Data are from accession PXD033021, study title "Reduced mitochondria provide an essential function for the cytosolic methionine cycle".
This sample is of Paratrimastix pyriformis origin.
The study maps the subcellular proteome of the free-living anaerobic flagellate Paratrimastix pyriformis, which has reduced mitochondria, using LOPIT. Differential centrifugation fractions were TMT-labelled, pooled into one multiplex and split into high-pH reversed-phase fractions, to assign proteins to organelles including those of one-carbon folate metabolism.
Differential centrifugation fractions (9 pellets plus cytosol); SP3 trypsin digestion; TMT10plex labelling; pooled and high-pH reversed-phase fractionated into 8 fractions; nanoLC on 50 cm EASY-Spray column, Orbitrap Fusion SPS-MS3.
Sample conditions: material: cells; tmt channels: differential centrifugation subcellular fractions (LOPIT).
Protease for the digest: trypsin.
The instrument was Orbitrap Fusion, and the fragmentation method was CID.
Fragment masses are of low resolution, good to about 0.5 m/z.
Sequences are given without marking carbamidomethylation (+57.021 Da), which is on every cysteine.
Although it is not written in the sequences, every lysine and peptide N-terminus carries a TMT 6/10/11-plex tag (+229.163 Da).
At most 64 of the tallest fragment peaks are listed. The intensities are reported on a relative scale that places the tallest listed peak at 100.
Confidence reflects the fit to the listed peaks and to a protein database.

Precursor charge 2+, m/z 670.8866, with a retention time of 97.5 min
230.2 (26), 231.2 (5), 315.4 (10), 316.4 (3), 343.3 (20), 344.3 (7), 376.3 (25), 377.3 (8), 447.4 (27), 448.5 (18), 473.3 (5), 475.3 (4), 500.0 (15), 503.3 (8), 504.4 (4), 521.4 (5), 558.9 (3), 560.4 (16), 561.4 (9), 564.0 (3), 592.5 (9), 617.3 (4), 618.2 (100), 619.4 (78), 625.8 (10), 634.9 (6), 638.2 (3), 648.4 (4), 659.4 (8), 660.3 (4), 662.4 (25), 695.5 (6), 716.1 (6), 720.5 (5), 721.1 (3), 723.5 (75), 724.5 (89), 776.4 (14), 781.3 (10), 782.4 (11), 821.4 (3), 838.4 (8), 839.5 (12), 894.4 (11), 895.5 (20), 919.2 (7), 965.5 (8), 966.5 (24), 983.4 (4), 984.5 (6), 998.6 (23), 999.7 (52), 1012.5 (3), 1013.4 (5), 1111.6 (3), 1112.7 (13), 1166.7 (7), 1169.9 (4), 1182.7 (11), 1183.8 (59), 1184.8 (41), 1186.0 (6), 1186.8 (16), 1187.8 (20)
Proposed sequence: ICDYLAK - 99%
Mods: only the fixed ones
Calculated monoisotopic mass: 1339.7576 Da
Mass error: +0.8 ppm
Matched intensity: 35%
Protein: Phospholipid/glycerol acyltransferase domain-containing protein (PAPYR_51, A0ABQ8UUR6)
Position in protein: 158-164
Protein's organism: Paratrimastix pyriformis
Residues whose order the peaks leave open: none
Peak labels: 376.3 (y1) | 447.4 (y2) | 560.4 (y3) | 723.5 (y4) | 838.4 (y5) | 998.6 (y6) | 500.0 (y6²⁺) | 343.3 (b1) | 503.3 (b2) | 618.2 (b3) | 781.3 (b4) | 894.4 (b5) | 965.5 (b6) | 821.4 (y5-NH3) | 315.4 (a1) | 475.3 (a2) | 377.3 (y1 isotope)